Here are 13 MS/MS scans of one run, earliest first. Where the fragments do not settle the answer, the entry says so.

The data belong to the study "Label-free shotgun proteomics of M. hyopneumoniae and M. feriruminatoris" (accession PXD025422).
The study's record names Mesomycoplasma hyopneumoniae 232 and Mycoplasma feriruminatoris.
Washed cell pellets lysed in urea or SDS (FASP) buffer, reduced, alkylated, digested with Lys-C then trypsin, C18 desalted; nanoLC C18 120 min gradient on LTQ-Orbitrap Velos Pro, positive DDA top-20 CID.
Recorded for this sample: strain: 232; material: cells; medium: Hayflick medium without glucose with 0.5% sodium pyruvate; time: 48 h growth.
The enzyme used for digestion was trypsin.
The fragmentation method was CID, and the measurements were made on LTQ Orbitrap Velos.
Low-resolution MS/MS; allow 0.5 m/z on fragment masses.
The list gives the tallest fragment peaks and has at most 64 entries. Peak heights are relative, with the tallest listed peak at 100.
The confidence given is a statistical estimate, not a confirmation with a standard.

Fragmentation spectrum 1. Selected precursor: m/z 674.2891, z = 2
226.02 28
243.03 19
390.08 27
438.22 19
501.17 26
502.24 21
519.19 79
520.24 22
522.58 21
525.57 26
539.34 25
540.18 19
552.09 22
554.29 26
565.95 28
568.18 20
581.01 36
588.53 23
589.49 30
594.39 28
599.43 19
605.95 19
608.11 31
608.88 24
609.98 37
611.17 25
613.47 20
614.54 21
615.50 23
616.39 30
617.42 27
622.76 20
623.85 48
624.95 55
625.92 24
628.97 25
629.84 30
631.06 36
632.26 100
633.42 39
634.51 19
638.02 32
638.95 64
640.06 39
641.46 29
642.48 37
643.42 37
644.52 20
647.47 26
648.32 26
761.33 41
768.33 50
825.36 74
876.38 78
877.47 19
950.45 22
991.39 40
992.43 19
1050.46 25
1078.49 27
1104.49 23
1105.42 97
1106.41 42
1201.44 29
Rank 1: NQNDN[Deamidated]EIEQDK [0.98]
Labelled peaks:
m/z 390.08: y3
m/z 519.19: y4
m/z 632.26: y5
m/z 761.33: y6
m/z 876.38: y7
m/z 991.39: y8
m/z 1105.42: y9
m/z 243.03: b2
m/z 1201.44: b10
m/z 501.17: y4-18
m/z 226.02: b2-17
m/z 520.24: y4 iso1
m/z 633.42: y5 iso1
m/z 877.47: y7 iso1
m/z 992.43: y8 iso1
m/z 1106.41: y9 iso1

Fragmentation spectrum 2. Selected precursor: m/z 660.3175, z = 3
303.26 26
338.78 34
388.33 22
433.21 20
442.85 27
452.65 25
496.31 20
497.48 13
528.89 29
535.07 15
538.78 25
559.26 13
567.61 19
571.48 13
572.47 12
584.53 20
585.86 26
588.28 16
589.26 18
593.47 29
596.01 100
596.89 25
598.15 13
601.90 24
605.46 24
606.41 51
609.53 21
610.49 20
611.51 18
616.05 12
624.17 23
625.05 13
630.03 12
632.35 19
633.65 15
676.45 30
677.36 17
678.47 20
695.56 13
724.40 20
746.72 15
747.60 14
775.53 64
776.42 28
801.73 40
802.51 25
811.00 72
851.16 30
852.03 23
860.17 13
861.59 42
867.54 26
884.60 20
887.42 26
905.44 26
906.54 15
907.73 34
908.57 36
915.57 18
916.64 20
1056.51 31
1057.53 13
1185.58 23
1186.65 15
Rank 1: QQTQHAVEGDC[Carbamidomethyl]DIHVLK with an M+1 precursor [0.40]; else Q[Deamidated]QTQHAVEGDC[Carbamidomethyl]DIHVLK [0.30]; else QQ[Deamidated]TQHAVEGDC[Carbamidomethyl]DIHVLK [0.15]; else other [0.15]
Labelled peaks for the leading candidate:
m/z 496.31: y4
m/z 609.53: y5
m/z 724.40: y6
m/z 884.60: y7
m/z 442.85: y7^2+
m/z 1056.51: y9
m/z 528.89: y9^2+
m/z 1185.58: y10
m/z 593.47: y10^2+
m/z 678.47: y12^2+
m/z 746.72: y13^2+
m/z 811.00: y14^2+
m/z 861.59: y15^2+
m/z 860.17: b15^2+
m/z 851.16: b15-18^2+
m/z 676.45: b12-18^2+ or b6-18
m/z 916.64: b16^2+ or y16-18^2+
m/z 1057.53: y9 iso1
m/z 1186.65: y10 iso1

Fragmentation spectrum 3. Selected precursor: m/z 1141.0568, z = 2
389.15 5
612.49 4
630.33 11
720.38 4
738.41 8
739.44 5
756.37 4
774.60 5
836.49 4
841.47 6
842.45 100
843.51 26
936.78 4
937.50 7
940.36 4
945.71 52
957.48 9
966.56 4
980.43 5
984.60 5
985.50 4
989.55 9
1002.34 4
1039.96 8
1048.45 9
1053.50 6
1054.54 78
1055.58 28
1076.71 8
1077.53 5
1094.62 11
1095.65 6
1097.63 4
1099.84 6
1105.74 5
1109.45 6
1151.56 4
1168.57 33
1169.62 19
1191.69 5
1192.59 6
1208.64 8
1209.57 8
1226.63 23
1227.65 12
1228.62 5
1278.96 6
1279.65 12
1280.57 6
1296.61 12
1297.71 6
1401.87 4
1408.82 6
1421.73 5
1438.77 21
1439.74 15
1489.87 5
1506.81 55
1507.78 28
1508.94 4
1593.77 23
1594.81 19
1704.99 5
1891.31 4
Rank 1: TTTSPAQSPIQNPDPN[Deamidated]QIDVR with an M+1 precursor [0.85]; else other [0.15]
Labelled peaks:
m/z 389.15: y3
m/z 630.33: y5
m/z 842.45: y7
m/z 957.48: y8
m/z 1054.54: y9
m/z 1168.57: y10
m/z 1296.61: y11
m/z 1506.81: y13
m/z 1593.77: y14
m/z 945.71: y17^2+
m/z 1039.96: y19^2+
m/z 984.60: b10
m/z 1226.63: b12
m/z 1438.77: b14
m/z 612.49: y5-18
m/z 940.36: y8-17
m/z 1151.56: y10-17
m/z 1279.65: y11-17
m/z 1489.87: y13-17
m/z 756.37: b8-18
m/z 966.56: b10-18
m/z 1094.62: b11-18
m/z 1208.64: b12-18
m/z 1209.57: b12-17
m/z 1421.73: b14-17
m/z 843.51: y7 iso1
m/z 1055.58: y9 iso1
m/z 1169.62: y10 iso1
m/z 1227.65: b12 iso1
m/z 1280.57: y11-17 iso1
m/z 1297.71: y11 iso1
m/z 1439.74: b14 iso1
m/z 1507.78: y13 iso1
m/z 1594.81: y14 iso1

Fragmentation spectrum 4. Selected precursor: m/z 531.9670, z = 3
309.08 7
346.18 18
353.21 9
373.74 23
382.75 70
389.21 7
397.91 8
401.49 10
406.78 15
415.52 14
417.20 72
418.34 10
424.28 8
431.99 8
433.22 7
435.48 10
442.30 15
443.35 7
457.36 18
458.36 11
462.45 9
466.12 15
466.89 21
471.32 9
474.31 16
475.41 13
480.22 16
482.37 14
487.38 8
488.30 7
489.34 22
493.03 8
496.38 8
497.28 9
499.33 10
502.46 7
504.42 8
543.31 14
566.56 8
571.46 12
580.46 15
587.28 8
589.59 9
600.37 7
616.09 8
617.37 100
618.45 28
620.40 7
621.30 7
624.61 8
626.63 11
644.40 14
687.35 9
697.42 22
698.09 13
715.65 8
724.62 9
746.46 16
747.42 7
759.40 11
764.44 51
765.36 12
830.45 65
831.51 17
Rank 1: KLTVTTN[Deamidated]AFSIAAQK [0.98]
Labelled peaks:
m/z 346.18: y3
m/z 417.20: y4
m/z 617.37: y6
m/z 309.08: y6^2+
m/z 764.44: y7
m/z 382.75: y7^2+
m/z 442.30: b4
m/z 543.31: b5
m/z 644.40: b6
m/z 759.40: b7
m/z 830.45: b8
m/z 489.34: b9^2+
m/z 589.59: b11^2+
m/z 600.37: y6-17
m/z 424.28: b4-18
m/z 724.62: b14^2+ or y14-18^2+
m/z 618.45: y6 iso1
m/z 765.36: y7 iso1
m/z 831.51: b8 iso1

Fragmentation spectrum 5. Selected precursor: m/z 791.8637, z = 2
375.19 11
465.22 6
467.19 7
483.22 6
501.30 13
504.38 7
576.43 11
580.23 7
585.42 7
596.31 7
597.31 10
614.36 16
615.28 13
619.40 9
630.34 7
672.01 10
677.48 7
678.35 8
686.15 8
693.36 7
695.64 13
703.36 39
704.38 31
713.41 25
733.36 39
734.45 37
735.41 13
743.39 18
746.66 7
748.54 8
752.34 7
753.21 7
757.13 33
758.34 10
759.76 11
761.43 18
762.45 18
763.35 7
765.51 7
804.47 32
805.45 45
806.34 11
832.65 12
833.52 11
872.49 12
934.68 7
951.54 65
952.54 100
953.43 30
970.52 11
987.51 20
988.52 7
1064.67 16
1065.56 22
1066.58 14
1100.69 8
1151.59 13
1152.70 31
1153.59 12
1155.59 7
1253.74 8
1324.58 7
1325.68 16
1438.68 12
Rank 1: ASN[Deamidated]GTSLFANEDDLK [0.95]
Labelled peaks:
m/z 375.19: y3
m/z 619.40: y5
m/z 733.36: y6
m/z 804.47: y7
m/z 951.54: y8
m/z 1064.67: y9
m/z 1151.59: y10
m/z 576.43: y10^2+
m/z 501.30: b6-18
m/z 614.36: b7-18
m/z 761.43: b8-18
m/z 1065.56: a11

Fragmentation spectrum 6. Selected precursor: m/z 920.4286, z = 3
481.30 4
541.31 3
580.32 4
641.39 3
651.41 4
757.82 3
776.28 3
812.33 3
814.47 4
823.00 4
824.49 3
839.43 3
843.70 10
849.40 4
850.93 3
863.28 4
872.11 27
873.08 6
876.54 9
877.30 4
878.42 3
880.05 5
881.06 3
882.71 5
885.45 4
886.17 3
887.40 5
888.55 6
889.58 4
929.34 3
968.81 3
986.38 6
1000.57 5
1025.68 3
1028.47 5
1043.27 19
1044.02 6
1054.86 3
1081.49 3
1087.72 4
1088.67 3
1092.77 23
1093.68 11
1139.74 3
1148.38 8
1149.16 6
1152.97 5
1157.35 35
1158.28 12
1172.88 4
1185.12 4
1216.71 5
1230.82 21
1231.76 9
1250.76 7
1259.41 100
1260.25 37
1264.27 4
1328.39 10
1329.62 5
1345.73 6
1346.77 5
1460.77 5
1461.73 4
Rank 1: NQGFEVNDLGPKN[Deamidated]EESVSYAVYGNK [0.95]
Labelled peaks:
m/z 481.30: y4
m/z 580.32: y5
m/z 651.41: y6
m/z 814.47: y7
m/z 1087.72: y10
m/z 1216.71: y11
m/z 1345.73: y12
m/z 1460.77: y13
m/z 843.70: y15^2+
m/z 872.11: y16^2+
m/z 1043.27: y19^2+
m/z 1092.77: y20^2+
m/z 1157.35: y21^2+
m/z 1230.82: y22^2+
m/z 1259.41: y23^2+
m/z 887.40: b8-17
m/z 876.54: y24-18^3+ or a8
m/z 1088.67: y10 iso1
m/z 1346.77: y12 iso1
m/z 1461.73: y13 iso1

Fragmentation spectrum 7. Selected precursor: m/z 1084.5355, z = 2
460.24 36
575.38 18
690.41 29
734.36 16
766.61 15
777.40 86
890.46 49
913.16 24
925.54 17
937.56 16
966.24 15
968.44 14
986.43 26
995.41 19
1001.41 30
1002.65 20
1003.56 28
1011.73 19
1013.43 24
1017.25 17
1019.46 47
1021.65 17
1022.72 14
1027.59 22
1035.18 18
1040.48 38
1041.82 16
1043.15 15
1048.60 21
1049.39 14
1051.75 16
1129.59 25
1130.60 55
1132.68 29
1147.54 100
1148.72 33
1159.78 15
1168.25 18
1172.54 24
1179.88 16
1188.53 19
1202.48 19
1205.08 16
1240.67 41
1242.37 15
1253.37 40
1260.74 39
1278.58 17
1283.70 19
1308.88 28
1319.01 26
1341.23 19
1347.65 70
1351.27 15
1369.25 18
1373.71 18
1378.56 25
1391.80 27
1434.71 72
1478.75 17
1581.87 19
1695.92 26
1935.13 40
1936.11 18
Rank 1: TIEENFSSIQEISN[Deamidated]DLISK [0.98]
Labelled peaks:
m/z 460.24: y4
m/z 575.38: y5
m/z 690.41: y6
m/z 777.40: y7
m/z 890.46: y8
m/z 1019.46: y9
m/z 1147.54: y10
m/z 1260.74: y11
m/z 1347.65: y12
m/z 1434.71: y13
m/z 1581.87: y14
m/z 1695.92: y15
m/z 913.16: y16^2+
m/z 734.36: b6
m/z 1021.65: b9
m/z 1278.58: b11
m/z 1391.80: b12
m/z 1478.75: b13
m/z 1935.13: b17
m/z 1129.59: y10-18
m/z 1003.56: b9-18
m/z 1373.71: b12-18
m/z 1148.72: y10 iso1
m/z 1936.11: b17 iso1

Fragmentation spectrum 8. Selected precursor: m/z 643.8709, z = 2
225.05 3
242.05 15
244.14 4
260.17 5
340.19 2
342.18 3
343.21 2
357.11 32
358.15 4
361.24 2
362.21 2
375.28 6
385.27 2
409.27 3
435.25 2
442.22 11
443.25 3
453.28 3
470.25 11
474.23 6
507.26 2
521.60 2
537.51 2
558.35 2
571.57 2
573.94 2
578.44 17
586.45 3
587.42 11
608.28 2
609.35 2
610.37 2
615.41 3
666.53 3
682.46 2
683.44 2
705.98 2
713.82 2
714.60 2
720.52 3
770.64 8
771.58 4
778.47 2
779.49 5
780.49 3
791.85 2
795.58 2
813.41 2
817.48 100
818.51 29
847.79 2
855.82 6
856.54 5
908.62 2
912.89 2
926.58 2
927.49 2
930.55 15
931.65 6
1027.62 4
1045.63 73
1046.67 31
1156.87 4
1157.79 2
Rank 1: IQDLPVFVDLK [0.99]
Labelled peaks:
m/z 260.17: y2
m/z 375.28: y3
m/z 474.23: y4
m/z 720.52: y6
m/z 817.48: y7
m/z 409.27: y7^2+
m/z 930.55: y8
m/z 1045.63: y9
m/z 587.42: y10^2+
m/z 242.05: b2
m/z 357.11: b3
m/z 470.25: b4
m/z 813.41: b7
m/z 578.44: y10-18^2+
m/z 225.05: b2-17
m/z 453.28: b4-17
m/z 442.22: a4
m/z 818.51: y7 iso1
m/z 931.65: y8 iso1
m/z 1046.67: y9 iso1

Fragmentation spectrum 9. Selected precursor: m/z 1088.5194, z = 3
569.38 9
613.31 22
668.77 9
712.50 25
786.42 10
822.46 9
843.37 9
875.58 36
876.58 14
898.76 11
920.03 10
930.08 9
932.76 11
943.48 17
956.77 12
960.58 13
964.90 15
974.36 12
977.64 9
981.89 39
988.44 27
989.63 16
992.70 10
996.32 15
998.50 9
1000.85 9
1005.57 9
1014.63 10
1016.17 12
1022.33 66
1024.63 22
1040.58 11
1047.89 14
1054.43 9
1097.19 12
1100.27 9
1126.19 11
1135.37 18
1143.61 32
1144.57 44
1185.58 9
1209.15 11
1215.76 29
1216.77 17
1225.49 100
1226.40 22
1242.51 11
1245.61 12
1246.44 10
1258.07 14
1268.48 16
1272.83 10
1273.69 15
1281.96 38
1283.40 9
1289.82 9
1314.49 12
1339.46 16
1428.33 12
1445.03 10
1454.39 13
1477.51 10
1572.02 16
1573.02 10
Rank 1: LDEDNNLYNEN[Deamidated]DQIENINLLYVHSIEK with an M+1 precursor [0.45]; else LDEDNNLYNEN[Deamidated]DQIENIN[Deamidated]LLYVHSIEK [0.05]; else LDEDNNLYNEN[Deamidated]DQIEN[Deamidated]INLLYVHSIEK [0.05]; else LDEDNNLYNEN[Deamidated]DQ[Deamidated]IENINLLYVHSIEK [0.05]; else other [0.40]
Labelled peaks for the leading candidate:
m/z 613.31: y5
m/z 712.50: y6
m/z 875.58: y7
m/z 988.44: y8
m/z 1215.76: y10
m/z 1572.02: y13
m/z 843.37: y14^2+
m/z 964.90: y16^2+
m/z 1022.33: y17^2+
m/z 1143.61: y19^2+
m/z 1225.49: y20^2+
m/z 1281.96: y21^2+
m/z 977.64: b8
m/z 1024.63: b17^2+
m/z 569.38: b5-18
m/z 786.42: y13^2+ or a7
m/z 876.58: y7 iso1
m/z 989.63: y8 iso1
m/z 1216.77: y10 iso1
m/z 1573.02: y13 iso1

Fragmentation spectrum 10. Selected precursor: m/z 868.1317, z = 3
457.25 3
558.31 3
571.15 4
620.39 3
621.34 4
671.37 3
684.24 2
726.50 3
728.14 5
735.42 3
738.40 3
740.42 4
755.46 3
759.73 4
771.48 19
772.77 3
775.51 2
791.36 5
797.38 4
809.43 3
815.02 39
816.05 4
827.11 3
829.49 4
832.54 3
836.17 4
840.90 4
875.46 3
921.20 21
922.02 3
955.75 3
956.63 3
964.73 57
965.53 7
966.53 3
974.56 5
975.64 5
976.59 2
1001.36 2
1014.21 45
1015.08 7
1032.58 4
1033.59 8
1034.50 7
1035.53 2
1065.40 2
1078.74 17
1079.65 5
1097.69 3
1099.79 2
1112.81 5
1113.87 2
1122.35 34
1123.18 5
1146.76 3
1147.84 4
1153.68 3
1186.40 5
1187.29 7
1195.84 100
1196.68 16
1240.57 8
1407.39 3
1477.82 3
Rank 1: VIFSEVSLVSSLEN[Deamidated]IQNQQNKPK [0.50]; else VIFSEVSLVSSLENIQNQQN[Deamidated]KPK [0.15]; else VIFSEVSLVSSLENIQN[Deamidated]QQNKPK [0.10]; else VIFSEVSLVSSLENIQNQQ[Deamidated]NKPK [0.05]
Same sequence; the site is what is uncertain.
Labelled peaks for the leading candidate:
m/z 1097.69: y9
m/z 671.37: y11^2+
m/z 771.48: y13^2+
m/z 815.02: y14^2+
m/z 921.20: y16^2+
m/z 964.73: y17^2+
m/z 1014.21: y18^2+
m/z 1078.74: y19^2+
m/z 1122.35: y20^2+
m/z 1195.84: y21^2+
m/z 875.46: b8
m/z 974.56: b9
m/z 558.31: b5-18
m/z 1033.59: a10

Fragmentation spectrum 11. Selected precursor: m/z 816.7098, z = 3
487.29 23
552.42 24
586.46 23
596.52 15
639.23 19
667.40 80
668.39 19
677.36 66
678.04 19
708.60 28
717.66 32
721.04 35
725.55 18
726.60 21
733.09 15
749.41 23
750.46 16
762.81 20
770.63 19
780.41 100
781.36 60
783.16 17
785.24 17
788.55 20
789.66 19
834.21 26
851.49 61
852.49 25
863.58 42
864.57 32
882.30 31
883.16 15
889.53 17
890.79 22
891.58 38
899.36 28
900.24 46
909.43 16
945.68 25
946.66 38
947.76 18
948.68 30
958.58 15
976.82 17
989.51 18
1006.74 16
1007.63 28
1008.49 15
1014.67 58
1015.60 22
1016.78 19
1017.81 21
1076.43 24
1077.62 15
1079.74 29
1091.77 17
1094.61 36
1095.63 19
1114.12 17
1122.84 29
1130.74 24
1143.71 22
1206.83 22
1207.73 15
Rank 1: NDYYHQSVSPLEYALN[Deamidated]NFSGK with an M+1 precursor [0.70]; else N[Deamidated]DYYHQSVSPLEYALN[Deamidated]NFSGK [0.10]; else other [0.20]
Deamidation and a 13C precursor both add about 1 Da.
Labelled peaks for the leading candidate:
m/z 552.42: y5
m/z 667.40: y6
m/z 780.41: y7
m/z 851.49: y8
m/z 1014.67: y9
m/z 1143.71: y10
m/z 677.36: y12^2+
m/z 721.04: y13^2+
m/z 770.63: y14^2+
m/z 946.66: y17^2+
m/z 1007.63: b8
m/z 1094.61: b9
m/z 596.52: b10^2+
m/z 717.66: b12^2+
m/z 948.68: b16^2+
m/z 1122.84: b19^2+
m/z 989.51: b8-18
m/z 668.39: y6 iso1
m/z 781.36: y7 iso1
m/z 852.49: y8 iso1
m/z 1008.49: b8 iso1
m/z 1015.60: y9 iso1
m/z 1095.63: b9 iso1

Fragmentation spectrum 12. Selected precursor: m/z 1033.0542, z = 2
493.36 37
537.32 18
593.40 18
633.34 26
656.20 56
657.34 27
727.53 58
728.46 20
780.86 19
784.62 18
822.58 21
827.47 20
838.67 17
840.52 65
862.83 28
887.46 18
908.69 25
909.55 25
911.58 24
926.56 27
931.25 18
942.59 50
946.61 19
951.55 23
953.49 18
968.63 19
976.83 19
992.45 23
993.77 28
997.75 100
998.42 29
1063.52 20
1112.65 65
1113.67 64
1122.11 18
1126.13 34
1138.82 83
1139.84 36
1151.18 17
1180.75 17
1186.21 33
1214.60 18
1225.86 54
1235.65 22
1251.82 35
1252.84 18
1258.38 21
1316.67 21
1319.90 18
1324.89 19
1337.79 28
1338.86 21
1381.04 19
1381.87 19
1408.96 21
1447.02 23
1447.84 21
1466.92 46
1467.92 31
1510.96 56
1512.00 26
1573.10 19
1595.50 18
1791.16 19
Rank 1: EINQLSQILGQIAYFAQK with an M+1 precursor [0.75]; else EINQLSQILGQ[Deamidated]IAYFAQK [0.10]; else other [0.15]
Deamidation and a 13C precursor both add about 1 Da.
Labelled peaks for the leading candidate:
m/z 493.36: y4
m/z 727.53: y6
m/z 840.52: y7
m/z 968.63: y8
m/z 1138.82: y10
m/z 1251.82: y11
m/z 1466.92: y13
m/z 911.58: y16^2+
m/z 926.56: b8
m/z 1337.79: b12
m/z 1408.96: b13
m/z 822.58: y7-18
m/z 951.55: y8-17
m/z 908.69: b8-18
m/z 909.55: b8-17
m/z 1319.90: b12-18
m/z 728.46: y6 iso1
m/z 1139.84: y10 iso1
m/z 1252.84: y11 iso1
m/z 1338.86: b12 iso1
m/z 1467.92: y13 iso1

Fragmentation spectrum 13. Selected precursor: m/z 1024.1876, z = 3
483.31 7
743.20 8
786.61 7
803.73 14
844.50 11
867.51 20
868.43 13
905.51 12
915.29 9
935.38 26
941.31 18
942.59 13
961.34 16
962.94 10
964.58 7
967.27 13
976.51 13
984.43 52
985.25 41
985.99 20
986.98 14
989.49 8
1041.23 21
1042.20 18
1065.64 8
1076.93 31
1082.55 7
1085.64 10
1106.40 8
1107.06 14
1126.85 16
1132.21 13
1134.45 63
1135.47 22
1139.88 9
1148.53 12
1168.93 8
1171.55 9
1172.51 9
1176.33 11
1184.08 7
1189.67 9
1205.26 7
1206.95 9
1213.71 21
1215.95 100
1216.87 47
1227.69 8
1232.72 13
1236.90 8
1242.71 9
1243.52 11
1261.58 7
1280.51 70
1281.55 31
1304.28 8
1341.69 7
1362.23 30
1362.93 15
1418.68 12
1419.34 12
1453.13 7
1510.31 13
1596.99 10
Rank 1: FSLYEYDALSFYSQLQELVSKPN[Deamidated]SIK [0.70]; else FSLYEYDALSFYSQLQELVSKPNSIK with an M+1 precursor [0.10]; else FSLYEYDALSFYSQ[Deamidated]LQELVSKPNSIK [0.05]
Labelled peaks for the leading candidate:
m/z 1243.52: y11
m/z 743.20: y13^2+
m/z 786.61: y14^2+
m/z 941.31: y16^2+
m/z 1076.93: y19^2+
m/z 1134.45: y20^2+
m/z 1215.95: y21^2+
m/z 1280.51: y22^2+
m/z 1362.23: y23^2+
m/z 1418.68: y24^2+
m/z 989.49: b8
m/z 1189.67: b10
m/z 1362.93: b23^2+
m/z 1171.55: b10-18
m/z 905.51: b15-18^2+
m/z 483.31: a4